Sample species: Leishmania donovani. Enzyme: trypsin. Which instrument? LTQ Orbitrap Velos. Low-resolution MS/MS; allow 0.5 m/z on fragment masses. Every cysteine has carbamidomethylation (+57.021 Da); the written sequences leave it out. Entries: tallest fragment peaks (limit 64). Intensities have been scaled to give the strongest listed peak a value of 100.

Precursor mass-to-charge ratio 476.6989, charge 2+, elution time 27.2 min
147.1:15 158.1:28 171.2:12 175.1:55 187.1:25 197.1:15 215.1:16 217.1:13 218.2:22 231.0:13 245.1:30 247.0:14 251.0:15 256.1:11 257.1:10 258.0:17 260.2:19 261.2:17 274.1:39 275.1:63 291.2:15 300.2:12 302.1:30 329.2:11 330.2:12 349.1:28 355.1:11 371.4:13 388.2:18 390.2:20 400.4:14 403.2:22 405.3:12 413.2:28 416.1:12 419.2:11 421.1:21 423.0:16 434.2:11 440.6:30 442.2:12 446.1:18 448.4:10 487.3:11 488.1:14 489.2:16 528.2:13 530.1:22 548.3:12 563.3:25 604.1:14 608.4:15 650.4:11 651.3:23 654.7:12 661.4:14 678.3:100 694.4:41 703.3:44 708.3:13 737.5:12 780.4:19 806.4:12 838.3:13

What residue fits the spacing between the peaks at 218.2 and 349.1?
Spacing 130.9 -> methionine (M), residue mass 131.0.

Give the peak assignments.
| m/z | ion |
|---|---|
| 147.1 | y1 +K |
| 218.2 | y2 +A |
| 349.1 | y3 +M |
| 563.3 | y5 +VD |
| 678.3 | y6 +D |
| 838.3 | y7 +C |
| 275.1 | b2 +NC |
| 390.2 | b3 +D |
| 489.2 | b4 +V |
| 806.4 | b7 +DMA |
| 258.0 | b2-NH3 |
| 247.0 | a2 |

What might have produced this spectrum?
NCDVDMAK
Certainty: 99%
Close rivals: nothing close

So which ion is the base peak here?
Peak at m/z 678.3, assigned y6: the last 6 residues (DVDMAK), charge 1+.

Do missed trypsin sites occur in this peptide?
No.

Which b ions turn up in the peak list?
b2, b3, b4 and b7.